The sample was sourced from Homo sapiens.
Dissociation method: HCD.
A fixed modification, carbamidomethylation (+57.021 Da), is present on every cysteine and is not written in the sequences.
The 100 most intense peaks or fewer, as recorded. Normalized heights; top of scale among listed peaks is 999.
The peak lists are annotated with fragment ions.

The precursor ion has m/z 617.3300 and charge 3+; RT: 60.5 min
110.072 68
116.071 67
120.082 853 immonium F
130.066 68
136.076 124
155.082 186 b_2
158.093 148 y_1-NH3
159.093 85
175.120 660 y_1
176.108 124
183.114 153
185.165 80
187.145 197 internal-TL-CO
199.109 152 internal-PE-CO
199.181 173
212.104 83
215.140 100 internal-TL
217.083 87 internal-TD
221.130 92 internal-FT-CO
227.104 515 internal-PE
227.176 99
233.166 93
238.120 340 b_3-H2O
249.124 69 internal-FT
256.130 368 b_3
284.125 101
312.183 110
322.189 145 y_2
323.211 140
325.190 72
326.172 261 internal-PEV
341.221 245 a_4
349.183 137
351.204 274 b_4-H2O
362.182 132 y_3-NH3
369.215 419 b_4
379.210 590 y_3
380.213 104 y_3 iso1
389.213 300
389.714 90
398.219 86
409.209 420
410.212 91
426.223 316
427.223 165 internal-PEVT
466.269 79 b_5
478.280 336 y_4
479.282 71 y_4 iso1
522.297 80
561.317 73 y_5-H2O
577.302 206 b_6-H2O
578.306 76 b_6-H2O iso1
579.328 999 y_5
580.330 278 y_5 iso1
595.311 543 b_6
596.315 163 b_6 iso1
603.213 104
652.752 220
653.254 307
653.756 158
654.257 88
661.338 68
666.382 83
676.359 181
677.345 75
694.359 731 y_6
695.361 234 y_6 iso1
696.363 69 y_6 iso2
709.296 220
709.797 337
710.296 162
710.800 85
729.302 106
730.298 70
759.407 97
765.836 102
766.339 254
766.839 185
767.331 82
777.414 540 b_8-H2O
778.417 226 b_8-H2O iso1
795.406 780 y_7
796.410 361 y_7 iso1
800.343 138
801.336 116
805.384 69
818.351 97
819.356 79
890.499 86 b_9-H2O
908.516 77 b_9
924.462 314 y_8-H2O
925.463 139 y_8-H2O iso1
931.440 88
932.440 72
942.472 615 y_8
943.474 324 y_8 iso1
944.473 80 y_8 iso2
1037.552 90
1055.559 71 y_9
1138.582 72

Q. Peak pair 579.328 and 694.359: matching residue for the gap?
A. A gap of 115.031 fits aspartate (D), residue mass 115.027.

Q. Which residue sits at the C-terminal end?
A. The residue is arginine (R).

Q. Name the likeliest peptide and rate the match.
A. PGTLPEVTLFTDTVGFR
ID confidence: near certain

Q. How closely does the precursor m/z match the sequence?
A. The calculated value is m/z 617.3280, and the resulting error is +3.2 ppm.

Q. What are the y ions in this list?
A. y1, y2, y3, y4, y5, y6, y7, y8 and y9.